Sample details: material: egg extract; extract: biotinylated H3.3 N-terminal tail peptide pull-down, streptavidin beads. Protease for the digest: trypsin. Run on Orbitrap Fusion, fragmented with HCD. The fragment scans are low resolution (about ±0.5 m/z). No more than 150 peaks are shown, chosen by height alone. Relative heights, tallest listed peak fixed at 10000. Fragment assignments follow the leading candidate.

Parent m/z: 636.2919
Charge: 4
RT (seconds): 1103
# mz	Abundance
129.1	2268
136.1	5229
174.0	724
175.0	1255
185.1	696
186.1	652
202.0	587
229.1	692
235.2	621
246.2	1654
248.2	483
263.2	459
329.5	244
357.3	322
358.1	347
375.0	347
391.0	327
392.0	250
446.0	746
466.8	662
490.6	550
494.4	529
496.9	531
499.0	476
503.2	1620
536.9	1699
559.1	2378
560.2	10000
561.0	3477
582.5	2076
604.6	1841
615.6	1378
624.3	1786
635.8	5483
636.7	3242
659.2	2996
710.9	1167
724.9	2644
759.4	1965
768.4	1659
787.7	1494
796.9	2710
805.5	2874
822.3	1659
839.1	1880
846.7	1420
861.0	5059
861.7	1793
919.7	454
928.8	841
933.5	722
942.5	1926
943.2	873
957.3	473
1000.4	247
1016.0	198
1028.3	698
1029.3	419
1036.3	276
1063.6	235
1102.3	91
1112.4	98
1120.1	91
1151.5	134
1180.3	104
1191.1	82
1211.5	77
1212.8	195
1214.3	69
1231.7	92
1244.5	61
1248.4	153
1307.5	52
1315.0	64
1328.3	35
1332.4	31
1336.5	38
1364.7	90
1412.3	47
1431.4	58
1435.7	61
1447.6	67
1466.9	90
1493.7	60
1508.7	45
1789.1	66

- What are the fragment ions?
  175.0 y(1) +R | 246.2 y(2) +A | 503.2 y(5) +GAE | 560.2 y(6) +G | 659.2 y(7) +V | 822.3 y(8) +Y | 957.3 b(8) | 1028.3 b(9) +A | 615.6 b(11)^2 +TT | 724.9 b(12)^2 +W[Dioxidation] | 768.4 b(13)^2 +S | 796.9 b(14)^2 +G | 861.0 b(15)^2 +Q | 942.5 b(16)^2 +Y | 358.1 y(3)-NH3 | 759.4 b(13)-H2O^2 | 787.7 b(14)-H2O^2 | 1000.4 a(9) | 136.1 Y immonium | 561.0 y(6) 13C | 1029.3 b(9) 13C

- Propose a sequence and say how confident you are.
  NNYRNAHSATTW[Dioxidation]SGQYVGGAEAR
ID confidence: good, 90%

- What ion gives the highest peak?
  At m/z 560.2: y(6), corresponding to the last 6 residues (GGAEAR), charge 1+.

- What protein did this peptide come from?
  Streptavidin (P22629, Streptomyces avidinii), residues 105 to 127.